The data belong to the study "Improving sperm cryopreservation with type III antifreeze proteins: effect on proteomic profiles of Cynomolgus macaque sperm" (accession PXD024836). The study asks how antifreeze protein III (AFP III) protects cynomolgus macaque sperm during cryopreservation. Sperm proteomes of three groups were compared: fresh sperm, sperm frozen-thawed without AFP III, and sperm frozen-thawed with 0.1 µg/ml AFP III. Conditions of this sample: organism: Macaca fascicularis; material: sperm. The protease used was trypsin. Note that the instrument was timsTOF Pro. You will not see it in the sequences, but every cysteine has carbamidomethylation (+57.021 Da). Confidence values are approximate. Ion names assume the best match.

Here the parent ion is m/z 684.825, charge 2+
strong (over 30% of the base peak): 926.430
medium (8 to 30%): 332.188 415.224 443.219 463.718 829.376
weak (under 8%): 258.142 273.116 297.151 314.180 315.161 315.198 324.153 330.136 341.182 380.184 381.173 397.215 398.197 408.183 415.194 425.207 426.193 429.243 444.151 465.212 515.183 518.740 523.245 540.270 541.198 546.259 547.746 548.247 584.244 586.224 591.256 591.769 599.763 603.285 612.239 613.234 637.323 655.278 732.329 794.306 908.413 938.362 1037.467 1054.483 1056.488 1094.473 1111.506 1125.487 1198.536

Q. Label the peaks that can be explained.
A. 315.198 is y3 +APK, 546.259 is y5 +CA, 603.285 is y6 +G, 732.329 is y7 +E, 829.376 is y8 +P, 415.194 is y8^2, 926.430 is y9 +P, 463.718 is y9^2, 1054.483 is y10 +Q, 1111.506 is y11 +G, 1198.536 is y12 +S, 258.142 is b3 +GIS, 315.161 is b4 +G, 443.219 is b5 +Q, 540.270 is b6 +P, 637.323 is b7 +P, 1125.487 is b12, 908.413 is y9-18, 1037.467 is y10-17, 518.740 is y10-18^2, 1094.473 is y11-17, 547.746 is y11-17^2, 591.256 is y12-17^2, 297.151 is b4-18, 425.207 is b5-18, 426.193 is b5-17, 523.245 is b6-17, 415.224 is a5, 273.116 is internal SGQ, 324.153 is internal PPE, 381.173 is internal PPEG, 444.151 is internal PEGC, 515.183 is internal PEGCA, 541.198 is internal PPEGC, 586.224 is internal PEGCAA, 612.239 is internal PPEGCA

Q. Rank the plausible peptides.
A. GISGQPPEGCAAPK, almost certain

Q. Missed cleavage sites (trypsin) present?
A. Count: 0.

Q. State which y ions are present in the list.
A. y3, y5, y6, y7, y8, y9, y10, y11 and y12.

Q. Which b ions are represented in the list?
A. b3, b4, b5, b6, b7 and b12.